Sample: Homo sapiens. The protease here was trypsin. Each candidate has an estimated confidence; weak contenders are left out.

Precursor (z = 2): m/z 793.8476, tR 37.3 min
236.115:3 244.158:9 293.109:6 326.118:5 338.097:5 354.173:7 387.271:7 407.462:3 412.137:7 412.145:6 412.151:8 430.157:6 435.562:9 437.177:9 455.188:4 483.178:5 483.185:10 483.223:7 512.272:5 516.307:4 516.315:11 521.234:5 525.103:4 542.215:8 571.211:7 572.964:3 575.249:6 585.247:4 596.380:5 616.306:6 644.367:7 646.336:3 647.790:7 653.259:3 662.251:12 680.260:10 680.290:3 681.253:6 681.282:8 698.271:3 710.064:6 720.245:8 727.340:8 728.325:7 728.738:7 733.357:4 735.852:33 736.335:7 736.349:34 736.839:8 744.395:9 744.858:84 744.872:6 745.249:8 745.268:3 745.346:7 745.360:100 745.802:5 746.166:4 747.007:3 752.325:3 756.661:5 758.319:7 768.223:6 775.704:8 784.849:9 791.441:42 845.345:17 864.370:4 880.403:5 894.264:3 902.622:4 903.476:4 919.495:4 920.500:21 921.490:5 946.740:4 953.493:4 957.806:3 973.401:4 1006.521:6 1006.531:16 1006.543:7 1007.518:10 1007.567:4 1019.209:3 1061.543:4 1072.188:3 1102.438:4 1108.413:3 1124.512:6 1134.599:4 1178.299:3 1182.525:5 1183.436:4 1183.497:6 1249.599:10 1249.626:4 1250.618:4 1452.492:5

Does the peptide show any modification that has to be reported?
Affirmative: acetylation on the N-terminus and phosphorylation on S1.

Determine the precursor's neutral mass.
Subtract 1.00728 from the m/z and multiply the result by 2: 1585.681 Da.

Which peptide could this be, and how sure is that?
#1 [+42.0106]-S[+79.9663]QDGASQFQEVIR	99%

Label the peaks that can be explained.
387.271 → y3+
412.145 → b4-H3PO4+
483.185 → b5-H3PO4+
516.315 → y4+
616.306 → y11-H2O++
644.367 → y5+
698.271 → b7-H3PO4+
744.858 → p-H3PO4++
784.849 → p-H2O++
791.441 → y6+
845.345 → b8-H3PO4+
919.495 → y7+
973.401 → b9-H3PO4+
1006.531 → y8+
1102.438 → b10-H3PO4+
1134.599 → y10+
1249.626 → y11+

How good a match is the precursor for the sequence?
Computed m/z 793.8460, giving +2.1 ppm error.